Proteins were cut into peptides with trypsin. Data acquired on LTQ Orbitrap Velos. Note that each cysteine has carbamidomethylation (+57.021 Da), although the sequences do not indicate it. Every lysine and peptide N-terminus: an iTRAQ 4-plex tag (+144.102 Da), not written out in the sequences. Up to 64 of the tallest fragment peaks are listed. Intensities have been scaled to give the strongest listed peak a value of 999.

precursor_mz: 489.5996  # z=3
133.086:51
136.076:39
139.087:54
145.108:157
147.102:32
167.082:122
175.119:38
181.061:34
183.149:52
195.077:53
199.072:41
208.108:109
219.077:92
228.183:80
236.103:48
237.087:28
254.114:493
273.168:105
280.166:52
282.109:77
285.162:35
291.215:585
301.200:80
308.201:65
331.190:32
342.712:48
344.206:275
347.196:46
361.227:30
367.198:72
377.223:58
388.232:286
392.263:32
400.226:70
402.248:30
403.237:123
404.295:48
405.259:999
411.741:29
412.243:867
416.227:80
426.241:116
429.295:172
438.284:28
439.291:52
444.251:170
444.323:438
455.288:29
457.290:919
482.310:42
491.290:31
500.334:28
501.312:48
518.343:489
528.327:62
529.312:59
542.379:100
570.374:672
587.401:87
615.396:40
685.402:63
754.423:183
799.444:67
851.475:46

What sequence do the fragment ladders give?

A precursor at m/z 489.5996 with charge 3+ means a neutral mass of 1465.777 Da.

y ions, from the C-terminus, starting at water plus a proton (19.018):
y1 291.215: +272.197 = K(+144.10)
y2 405.259: +114.044 = N
y3 518.343: +113.084 = L/I
y4 615.396: +97.053 = P
Step from the last y ion to MH+: 851.39 = an open gap

b ladder from the N-terminus, baseline proton = 1.007:
b1 273.168: +272.161 = Q with the terminal +144.10
b2 344.206: +71.038 = A
b3 457.290: +113.084 = L/I
b4 570.374: +113.084 = L/I
b5 685.402: +115.028 = D

The complement of y 615.396 lies 166.99 from b 685.402: S(+79.97)

Spectrum assigned to QALLDS(+79.97)PLNK (calc. 1465.779 Da). The steps do not tell L from I, so the letters chosen there are not shown by the ladders.

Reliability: near certain
Assignments: intact tag at 145.11 | b1 at 273.17 | y1 at 291.22 | y4++ at 308.20 | y5-H3PO4++ at 342.71 | b2 at 344.21 | y2-NH3 at 388.23 | y6-H3PO4++ at 400.23 | y2 at 405.26 | a3 at 429.30 | b3 at 457.29 | y3-H2O at 500.33 | y3-NH3 at 501.31 | y3 at 518.34 | a4 at 542.38 | b4 at 570.37 | y4 at 615.40 | b5 at 685.40 | b6-H3PO4 at 754.42 | y6-H3PO4 at 799.44 | b7-H3PO4 at 851.48